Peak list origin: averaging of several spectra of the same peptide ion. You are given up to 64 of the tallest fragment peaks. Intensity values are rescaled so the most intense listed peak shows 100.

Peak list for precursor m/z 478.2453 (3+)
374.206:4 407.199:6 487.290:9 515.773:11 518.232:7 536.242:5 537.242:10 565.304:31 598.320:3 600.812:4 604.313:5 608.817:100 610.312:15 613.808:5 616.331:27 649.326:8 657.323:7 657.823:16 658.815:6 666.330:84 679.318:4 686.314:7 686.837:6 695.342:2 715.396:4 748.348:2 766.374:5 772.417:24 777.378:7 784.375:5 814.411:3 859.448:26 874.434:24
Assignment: TDSVRPQIETMR
Match probability: 0.99
Elemental formula: C58H101N19O21S
Monoisotopic mass: 1431.7140 Da
Share of listed intensity explained: 65%
Bond coverage: 9 of 11
Ions assigned:
ion	m/z
y_3	407.199
y_4	536.242
y_5	649.326
y_6	777.378
y_7	874.434
y_8^2+	515.773
y_9^2+	565.304
y_10^2+	608.817
y_11^2+	666.330
b_7	784.375
y_4-18	518.232
y_11-18^2+	657.323
y_11-17^2+	657.823
b_7-18	766.374

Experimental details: This sample is of Zea mays origin. Which fragmentation method? CID.